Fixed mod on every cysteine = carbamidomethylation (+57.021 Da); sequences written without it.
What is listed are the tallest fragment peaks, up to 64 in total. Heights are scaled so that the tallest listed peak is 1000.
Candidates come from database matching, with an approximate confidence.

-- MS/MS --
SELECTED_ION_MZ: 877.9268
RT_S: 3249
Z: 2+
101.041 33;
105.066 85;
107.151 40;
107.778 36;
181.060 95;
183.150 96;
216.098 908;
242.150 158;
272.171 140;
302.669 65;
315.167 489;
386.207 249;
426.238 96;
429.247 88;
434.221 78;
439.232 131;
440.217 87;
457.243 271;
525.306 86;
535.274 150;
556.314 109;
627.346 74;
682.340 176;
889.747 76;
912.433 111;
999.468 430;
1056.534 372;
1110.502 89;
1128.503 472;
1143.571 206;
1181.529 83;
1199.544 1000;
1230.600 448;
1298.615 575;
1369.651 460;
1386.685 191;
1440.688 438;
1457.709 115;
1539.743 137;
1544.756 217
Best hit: SQVAAVAESTEFTEASK
Estimated confidence: 99%
Chemical formula: C74H119N19O30; Calculated mass: 1753.8370 Da; Bonds covered: 11 of 16; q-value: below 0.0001; Residues whose order the peaks leave open: S1-Q2, T10-E11, E14-K17
Marked peaks:
216.098  b2
242.150  int(VAA)
315.167  b3
386.207  b4
429.247  a5
434.221  y4
439.232  b5-H2O
440.217  b5-NH3
457.243  b5
535.274  y5
556.314  b6
627.346  b7
682.340  y6
912.433  y8
999.468  y9
1110.502  y10-H2O
1128.503  y10
1181.529  y11-H2O
1199.544  y11
1298.615  y12
1369.651  y13
1440.688  y14
1539.743  y15
Further peaks fit a co-eluting peptide: PISAGVSSPEEPAASLSR (2+, m/z 877.95): b5 426.238, b6 525.306, y10 1056.534, y11 1143.571, y12 1230.600, y14 1386.685, y16 1544.756

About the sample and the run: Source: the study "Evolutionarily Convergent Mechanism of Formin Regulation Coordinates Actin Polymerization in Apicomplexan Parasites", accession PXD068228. The material is from Toxoplasma gondii ME49. Sample details: strain: ME49; extract: in-gel tryptic digest. The protease here was trypsin. MS used: Orbitrap Eclipse.